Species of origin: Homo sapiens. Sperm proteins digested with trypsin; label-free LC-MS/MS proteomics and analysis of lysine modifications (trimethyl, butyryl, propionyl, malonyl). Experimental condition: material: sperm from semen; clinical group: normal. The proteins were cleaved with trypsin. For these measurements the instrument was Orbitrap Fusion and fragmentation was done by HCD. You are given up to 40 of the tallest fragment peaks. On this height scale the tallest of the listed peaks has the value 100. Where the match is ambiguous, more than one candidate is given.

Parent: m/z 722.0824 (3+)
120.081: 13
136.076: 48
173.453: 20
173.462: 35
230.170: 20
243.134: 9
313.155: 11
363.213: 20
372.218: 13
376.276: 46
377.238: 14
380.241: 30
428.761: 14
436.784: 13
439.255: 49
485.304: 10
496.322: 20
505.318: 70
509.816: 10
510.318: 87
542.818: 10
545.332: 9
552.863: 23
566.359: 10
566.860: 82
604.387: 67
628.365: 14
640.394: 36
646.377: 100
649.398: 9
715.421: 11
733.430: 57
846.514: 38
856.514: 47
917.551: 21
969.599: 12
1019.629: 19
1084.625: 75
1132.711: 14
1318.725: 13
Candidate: (+229.16)-FPATPLLDYALEVEK(+229.16)
Reliability: 99%
PTMs: a TMT 6/10/11-plex tag on the N-terminus and a TMT 6/10/11-plex tag on K15 | Formula: C97[13C]8H164N18[15N]2O28 | Error: +1.0 ppm | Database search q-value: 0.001 | Source protein: ATP-citrate synthase (ACLY, P53396) | Taxon: Homo sapiens | Neutral mass: 2163.225 Da
Fragment ions:
120.081  immonium F
136.076  immonium Y
230.170  tag ion
243.134  internal LE
376.276  y1
377.238  b1
439.255  internal PLLD
505.318  y2
545.332  b3
604.387  y3
628.365  b4-H2O
646.377  b4
715.421  y4-H2O
733.430  y4
846.514  y5
856.514  b6
917.551  y6
969.599  b7
1084.625  b8
1318.725  b10